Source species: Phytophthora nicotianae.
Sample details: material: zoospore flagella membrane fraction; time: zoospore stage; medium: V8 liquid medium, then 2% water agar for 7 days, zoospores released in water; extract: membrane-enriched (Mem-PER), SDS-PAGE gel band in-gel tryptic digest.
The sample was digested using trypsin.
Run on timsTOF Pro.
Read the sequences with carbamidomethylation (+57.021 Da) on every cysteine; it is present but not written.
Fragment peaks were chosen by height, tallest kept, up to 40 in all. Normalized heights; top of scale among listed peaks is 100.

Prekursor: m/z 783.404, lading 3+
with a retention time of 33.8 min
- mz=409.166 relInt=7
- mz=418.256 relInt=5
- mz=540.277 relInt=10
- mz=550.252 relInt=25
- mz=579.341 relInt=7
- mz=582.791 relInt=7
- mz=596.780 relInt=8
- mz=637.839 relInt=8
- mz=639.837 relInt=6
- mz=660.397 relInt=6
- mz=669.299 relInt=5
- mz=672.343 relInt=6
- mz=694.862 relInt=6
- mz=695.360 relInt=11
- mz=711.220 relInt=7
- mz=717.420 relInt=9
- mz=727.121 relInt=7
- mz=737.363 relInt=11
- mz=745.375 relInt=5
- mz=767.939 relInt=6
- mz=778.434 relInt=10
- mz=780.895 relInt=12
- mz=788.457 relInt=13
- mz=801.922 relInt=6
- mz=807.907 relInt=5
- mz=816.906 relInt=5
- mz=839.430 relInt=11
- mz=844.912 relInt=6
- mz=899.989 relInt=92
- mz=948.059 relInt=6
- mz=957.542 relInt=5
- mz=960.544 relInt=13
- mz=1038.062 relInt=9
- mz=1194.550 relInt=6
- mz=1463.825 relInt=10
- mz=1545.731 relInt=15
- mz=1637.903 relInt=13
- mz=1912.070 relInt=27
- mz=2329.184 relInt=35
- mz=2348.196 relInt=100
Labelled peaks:
660.397 → y6
717.420 → y7 +G
788.457 → y8 +A
960.544 → y10 +TA
1463.825 → y15
767.939 → y16++ +A
899.989 → y18++ +YT
1912.070 → y19 +I
1038.062 → y20++ +Y
550.252 → b5
745.375 → b14++
780.895 → b15++ +A
Match: TGDYIYTAGHLPVTAAGELITGK
Estimated confidence: 90%
Modified residues: none
Chemical formula: C106H166N26O34
Intensity explained: 41%
Backbone bonds with an ion: 10 of 22
Species: Phytophthora nicotianae
Observed mass: 2347.190 Da